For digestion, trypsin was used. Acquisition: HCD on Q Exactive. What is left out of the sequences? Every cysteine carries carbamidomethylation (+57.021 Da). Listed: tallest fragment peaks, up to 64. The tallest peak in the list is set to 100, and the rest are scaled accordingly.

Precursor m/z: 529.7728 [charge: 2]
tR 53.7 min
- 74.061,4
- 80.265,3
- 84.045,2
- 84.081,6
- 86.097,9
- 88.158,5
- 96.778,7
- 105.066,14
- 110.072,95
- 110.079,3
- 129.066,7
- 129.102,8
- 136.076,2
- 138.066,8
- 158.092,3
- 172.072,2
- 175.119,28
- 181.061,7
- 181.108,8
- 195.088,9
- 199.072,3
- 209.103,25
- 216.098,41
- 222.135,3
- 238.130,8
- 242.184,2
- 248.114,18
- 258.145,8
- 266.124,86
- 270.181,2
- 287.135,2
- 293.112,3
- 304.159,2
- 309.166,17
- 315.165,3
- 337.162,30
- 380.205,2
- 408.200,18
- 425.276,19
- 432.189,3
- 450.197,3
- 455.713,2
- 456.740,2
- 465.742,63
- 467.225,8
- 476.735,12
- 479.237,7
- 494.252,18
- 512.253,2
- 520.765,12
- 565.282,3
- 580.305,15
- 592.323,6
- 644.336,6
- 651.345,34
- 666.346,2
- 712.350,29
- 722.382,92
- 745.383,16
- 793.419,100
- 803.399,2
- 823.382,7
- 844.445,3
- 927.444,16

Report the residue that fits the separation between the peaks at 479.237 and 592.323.
Between the peaks lies a gap of 113.086, matching leucine or isoleucine (L/I), for which the residue mass is 113.084.

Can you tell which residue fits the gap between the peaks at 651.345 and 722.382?
Peak-to-peak difference 71.037; matches alanine (A), residue mass 71.037.

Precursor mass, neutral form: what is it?
From (m/z − 1.00728) × 2 we get 1057.531 Da.

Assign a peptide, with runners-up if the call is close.
1. AGHAAALYER - 99%

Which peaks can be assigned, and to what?
84.05 (imm(E-H2O)); 86.10 (imm(L/I)); 110.07 (imm(H)); 129.07 (b2); 136.08 (imm(Y)); 158.09 (y1-NH3); 175.12 (y1); 181.11 (internal-HA-CO); 195.09 (internal-GH); 209.10 (internal-HA); 238.13 (a3); 248.11 (b3-H2O); 266.12 (b3); 287.14 (y2-NH3); 293.11 (internal-YE); 304.16 (y2); 309.17 (a4); 337.16 (b4); 380.21 (a5); 408.20 (b5); 450.20 (y3-NH3); 456.74 (y8-H2O++); 465.74 (y8++); 467.23 (y3); 479.24 (b6); 494.25 (y9++); 520.77 (p-H2O++); 580.31 (y4); 592.32 (b7); 651.35 (y5); 722.38 (y6); 793.42 (y7)

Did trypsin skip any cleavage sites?
No missed sites.